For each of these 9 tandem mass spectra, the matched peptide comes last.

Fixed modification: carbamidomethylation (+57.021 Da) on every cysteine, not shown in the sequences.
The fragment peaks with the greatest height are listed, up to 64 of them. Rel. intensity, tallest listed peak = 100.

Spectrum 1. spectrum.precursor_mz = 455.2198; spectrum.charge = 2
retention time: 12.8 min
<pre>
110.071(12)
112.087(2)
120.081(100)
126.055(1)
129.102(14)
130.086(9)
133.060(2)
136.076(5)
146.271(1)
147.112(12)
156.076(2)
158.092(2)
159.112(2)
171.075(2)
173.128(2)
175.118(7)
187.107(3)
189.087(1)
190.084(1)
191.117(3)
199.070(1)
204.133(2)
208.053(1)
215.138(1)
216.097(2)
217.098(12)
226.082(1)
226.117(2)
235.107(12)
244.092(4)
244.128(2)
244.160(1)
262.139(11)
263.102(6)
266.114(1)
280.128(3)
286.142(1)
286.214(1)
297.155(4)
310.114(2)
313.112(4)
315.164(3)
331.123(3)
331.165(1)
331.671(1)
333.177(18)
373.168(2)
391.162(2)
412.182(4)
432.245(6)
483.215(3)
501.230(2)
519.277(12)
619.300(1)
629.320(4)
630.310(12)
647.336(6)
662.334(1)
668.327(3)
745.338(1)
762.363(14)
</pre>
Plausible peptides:
  FDQSVADK (confidence 99%)
Fragment annotation: y1 +K at 147.112, y2 +D at 262.139, y3 +A at 333.177, y4 +V at 432.245, y5 +S at 519.277, y6 +Q at 647.336, y7 +D at 762.363, b2 +FD at 263.102, b3 +Q at 391.162, y1-H2O at 129.102, y1-NH3 at 130.086, y2-H2O at 244.128, y3-H2O at 315.164, y6-H2O at 629.320, y6-NH3 at 630.310, y7-NH3 at 745.338, y7-NH3 2+ at 373.168, a2 at 235.107, int SV-CO at 159.112, int SV at 187.107, int QS at 216.097, int DQ at 244.092, int VAD at 286.142, int DQS-H2O at 313.112, int DQS at 331.123, imm F at 120.081

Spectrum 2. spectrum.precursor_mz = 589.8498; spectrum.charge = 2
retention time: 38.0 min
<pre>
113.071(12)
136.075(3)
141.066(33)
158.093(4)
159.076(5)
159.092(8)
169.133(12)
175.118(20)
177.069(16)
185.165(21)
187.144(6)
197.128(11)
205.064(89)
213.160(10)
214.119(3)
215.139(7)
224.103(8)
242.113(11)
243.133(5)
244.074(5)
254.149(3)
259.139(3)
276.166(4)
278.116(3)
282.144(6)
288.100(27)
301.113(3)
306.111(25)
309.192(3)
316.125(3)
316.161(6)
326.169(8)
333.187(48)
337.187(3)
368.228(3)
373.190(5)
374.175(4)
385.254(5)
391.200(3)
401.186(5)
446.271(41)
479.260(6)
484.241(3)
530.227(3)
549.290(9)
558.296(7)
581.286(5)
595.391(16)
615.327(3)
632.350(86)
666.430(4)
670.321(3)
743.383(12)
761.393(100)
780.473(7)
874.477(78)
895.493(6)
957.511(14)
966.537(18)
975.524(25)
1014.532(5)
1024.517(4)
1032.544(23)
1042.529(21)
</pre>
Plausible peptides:
  LVADNAPLPIR (confidence 99%)
Fragment annotation: y1 +R at 175.118, y3 +PI at 385.254, y5 +PL at 595.391, y6 +A at 666.430, y7 +N at 780.473, y8 +D at 895.493, y9 +A at 966.537, b2 +LV at 213.160, y1-NH3 at 158.093, y3-NH3 at 368.228, b9-NH3 at 874.477, a2 at 185.165, int ADN at 301.113

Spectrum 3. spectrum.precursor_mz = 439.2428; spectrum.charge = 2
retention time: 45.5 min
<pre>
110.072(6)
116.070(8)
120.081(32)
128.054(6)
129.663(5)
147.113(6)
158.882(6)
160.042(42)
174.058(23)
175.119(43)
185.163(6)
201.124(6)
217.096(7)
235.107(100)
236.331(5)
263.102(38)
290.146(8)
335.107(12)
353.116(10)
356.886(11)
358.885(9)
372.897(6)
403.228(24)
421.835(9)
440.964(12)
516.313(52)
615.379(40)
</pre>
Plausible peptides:
  DFVLLDR (confidence 99%)
Fragment annotation: y1 +R at 175.119, y2 +D at 290.146, y3 +L at 403.228, y4 +L at 516.313, y5 +V at 615.379, b2 +DF at 263.102, a2 at 235.107, imm F at 120.081

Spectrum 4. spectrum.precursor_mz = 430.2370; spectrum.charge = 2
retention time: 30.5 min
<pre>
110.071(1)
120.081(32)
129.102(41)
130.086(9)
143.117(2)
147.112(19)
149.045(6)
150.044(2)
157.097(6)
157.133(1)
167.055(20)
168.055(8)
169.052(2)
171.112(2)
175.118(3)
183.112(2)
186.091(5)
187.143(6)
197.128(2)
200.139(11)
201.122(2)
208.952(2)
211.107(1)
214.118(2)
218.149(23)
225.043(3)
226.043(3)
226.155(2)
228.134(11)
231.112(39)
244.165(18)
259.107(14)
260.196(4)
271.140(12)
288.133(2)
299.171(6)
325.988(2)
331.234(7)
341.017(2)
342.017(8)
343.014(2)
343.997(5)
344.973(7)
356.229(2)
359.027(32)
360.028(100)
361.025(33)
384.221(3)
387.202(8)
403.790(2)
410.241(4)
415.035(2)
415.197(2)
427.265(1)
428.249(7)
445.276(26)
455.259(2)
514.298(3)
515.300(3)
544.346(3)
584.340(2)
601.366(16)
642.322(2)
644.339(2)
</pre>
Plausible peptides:
  REENLAK (confidence 90%)
Fragment annotation: y1 +K at 147.112, y2 +A at 218.149, y3 +L at 331.234, y4 +N at 445.276, b3 +REE at 415.197, b5 +NL at 642.322, y1-H2O at 129.102, y1-NH3 at 130.086, y2-H2O at 200.139, y2-NH3 at 201.122, y4-H2O at 427.265, y4-NH3 at 428.249, a3 at 387.202

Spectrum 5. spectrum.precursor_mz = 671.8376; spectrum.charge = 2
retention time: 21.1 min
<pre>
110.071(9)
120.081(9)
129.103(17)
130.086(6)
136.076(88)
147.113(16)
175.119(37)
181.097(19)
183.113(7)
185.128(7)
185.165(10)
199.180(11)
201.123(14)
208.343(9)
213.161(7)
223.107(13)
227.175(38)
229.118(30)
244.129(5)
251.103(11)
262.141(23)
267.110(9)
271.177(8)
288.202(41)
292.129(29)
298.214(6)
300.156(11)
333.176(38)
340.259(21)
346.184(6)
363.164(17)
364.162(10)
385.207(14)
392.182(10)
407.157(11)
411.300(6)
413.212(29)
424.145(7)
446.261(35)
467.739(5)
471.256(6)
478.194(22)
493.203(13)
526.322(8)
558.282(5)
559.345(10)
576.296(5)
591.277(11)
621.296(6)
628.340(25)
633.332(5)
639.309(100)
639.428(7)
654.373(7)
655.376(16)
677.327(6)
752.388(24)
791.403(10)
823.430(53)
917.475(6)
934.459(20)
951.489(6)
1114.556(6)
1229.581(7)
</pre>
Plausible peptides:
  IDYQALPEHEK (confidence 99%)
Fragment annotation: y1 +K at 147.113, y3 +HE at 413.212, y5 +PE at 639.309, y6 +L at 752.388, y7 +A at 823.430, y8 +Q at 951.489, y9 +Y at 1114.556, y10 +D at 1229.581, b2 +ID at 229.118, b3 +Y at 392.182, b5 +QA at 591.277, y1-H2O at 129.103, y1-NH3 at 130.086, y5-H2O at 621.296, y8-NH3 at 934.459, y8-NH3 2+ at 467.739, a2 at 201.123, int AL at 185.128, int EH at 267.110, int YQ at 292.129, int YQA at 363.164, int PEH at 364.162, int DYQ at 407.157, int DYQA at 478.194, int PEHE at 493.203, imm H at 110.071, imm Y at 136.076

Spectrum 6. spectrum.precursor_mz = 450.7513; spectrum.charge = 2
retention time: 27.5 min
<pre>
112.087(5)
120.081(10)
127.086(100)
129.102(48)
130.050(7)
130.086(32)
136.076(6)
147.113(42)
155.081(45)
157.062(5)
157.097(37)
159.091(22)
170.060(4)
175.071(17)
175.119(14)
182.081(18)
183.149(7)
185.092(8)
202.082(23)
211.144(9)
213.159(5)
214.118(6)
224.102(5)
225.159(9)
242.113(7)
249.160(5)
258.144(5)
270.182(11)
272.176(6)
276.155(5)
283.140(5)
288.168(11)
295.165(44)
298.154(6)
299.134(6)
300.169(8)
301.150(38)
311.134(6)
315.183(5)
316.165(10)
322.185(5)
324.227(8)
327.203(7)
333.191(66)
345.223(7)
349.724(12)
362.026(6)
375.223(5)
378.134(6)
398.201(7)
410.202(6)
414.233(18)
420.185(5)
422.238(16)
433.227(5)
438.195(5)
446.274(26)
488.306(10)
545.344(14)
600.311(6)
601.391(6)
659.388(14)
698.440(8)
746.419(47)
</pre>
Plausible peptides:
  GPSNVLWK (confidence 99%)
Fragment annotation: y1 +K at 147.113, y2 +W at 333.191, y3 +L at 446.274, y4 +V at 545.344, y5 +N at 659.388, y6 +S at 746.419, y7 2+ +P at 422.238, b2 +GP at 155.081, b3 +S at 242.113, y1-H2O at 129.102, y1-NH3 at 130.086, y2-H2O at 315.183, y2-NH3 at 316.165, b3-H2O at 224.102, b5-NH3 at 438.195, a2 at 127.086, a3 at 214.118, int PS-CO at 157.097, int PS at 185.092, int SN at 202.082, int VL at 213.159, int LW-CO at 272.176, int SNV-H2O at 283.140, int PSN at 299.134, int LW at 300.169, int SNV at 301.150, int NVL at 327.203, int PSNV at 398.201, int SNVL at 414.233, imm W at 159.091

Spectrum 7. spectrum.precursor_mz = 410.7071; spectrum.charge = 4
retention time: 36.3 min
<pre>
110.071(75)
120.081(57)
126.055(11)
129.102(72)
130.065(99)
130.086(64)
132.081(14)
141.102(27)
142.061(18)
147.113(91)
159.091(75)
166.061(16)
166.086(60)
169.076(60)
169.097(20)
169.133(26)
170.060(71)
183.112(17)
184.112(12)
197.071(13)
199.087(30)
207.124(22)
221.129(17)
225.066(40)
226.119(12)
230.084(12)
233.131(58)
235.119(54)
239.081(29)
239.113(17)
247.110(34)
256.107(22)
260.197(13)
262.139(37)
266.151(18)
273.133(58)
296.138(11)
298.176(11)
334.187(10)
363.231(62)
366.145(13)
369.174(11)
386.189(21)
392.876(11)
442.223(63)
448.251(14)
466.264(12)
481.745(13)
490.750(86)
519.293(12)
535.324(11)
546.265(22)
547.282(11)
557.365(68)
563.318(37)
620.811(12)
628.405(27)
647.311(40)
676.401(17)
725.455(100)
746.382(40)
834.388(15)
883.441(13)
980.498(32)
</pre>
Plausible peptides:
  NWVM[+15.9949]IPHVTHFDK (confidence 99%)
Fragment annotation: y1 +K at 147.113, y2 +D at 262.139, y4 +HF at 546.265, y5 +T at 647.311, y6 +V at 746.382, y7 +H at 883.441, y7 2+ at 442.223, y8 +P at 980.498, y8 2+ at 490.750, y10 2+ +M[+15.9949]I at 620.811, y1-H2O at 129.102, y1-NH3 at 130.086, y8-H2O 2+ at 481.745, a2 at 273.133, int PHV at 334.187, imm H at 110.071, imm F at 120.081, imm W at 159.091

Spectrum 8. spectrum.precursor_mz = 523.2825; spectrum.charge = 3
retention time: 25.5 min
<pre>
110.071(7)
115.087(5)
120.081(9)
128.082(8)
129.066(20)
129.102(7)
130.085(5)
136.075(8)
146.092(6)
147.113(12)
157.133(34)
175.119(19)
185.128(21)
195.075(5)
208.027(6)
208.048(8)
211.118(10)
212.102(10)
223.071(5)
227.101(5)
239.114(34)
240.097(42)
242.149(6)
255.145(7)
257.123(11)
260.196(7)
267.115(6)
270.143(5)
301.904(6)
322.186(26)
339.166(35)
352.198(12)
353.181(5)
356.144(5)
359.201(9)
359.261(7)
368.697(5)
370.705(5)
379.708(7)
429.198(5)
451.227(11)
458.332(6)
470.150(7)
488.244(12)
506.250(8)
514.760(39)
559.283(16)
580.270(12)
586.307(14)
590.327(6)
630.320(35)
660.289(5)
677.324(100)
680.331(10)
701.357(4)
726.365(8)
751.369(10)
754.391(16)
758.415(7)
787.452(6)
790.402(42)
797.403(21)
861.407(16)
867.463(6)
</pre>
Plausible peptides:
  VVLHASM[+15.9949]LAAAESPR (confidence 99%)
Fragment annotation: y1 +R at 175.119, y3 +SP at 359.201, y4 +E at 488.244, y5 +A at 559.283, y6 +A at 630.320, y7 +A at 701.357, b7 at 754.391, y2-NH3 at 255.145, y14-NH3 2+ at 726.365, b7-H2O 2+ at 368.697, imm H at 110.071

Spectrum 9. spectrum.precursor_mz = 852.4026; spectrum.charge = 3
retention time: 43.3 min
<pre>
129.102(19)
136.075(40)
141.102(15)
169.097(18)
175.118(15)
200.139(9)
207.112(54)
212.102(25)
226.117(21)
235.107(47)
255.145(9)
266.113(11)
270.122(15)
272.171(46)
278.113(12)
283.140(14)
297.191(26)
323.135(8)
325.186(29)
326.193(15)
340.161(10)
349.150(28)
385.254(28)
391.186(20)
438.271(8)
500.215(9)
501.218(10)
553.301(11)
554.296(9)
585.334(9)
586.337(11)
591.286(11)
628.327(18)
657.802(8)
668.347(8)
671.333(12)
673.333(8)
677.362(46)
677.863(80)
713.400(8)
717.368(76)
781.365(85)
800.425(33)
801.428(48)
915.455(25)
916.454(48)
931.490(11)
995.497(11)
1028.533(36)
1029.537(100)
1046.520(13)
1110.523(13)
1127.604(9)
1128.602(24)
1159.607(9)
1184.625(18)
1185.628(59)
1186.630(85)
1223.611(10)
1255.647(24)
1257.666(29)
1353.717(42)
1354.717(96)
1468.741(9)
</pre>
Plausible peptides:
  AKEDNIEM[+15.9949]QGTVLDTLPNTM[+15.9949]FR (confidence 90%)
Fragment annotation: y1 +R at 175.118, y6 at 781.365, y6 2+ at 391.186, y8 +TL at 995.497, y9 +D at 1110.523, y10 +L at 1223.611, b2 +AK at 200.139, b6 at 671.333, y6-CH4SO at 717.368, y9-CH4SO at 1046.520, y10-CH4SO at 1159.607, b12-H2O 2+ at 657.802

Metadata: Proteolysis was carried out with trypsin. The instrument in this experiment was Q Exactive; ions were fragmented by HCD.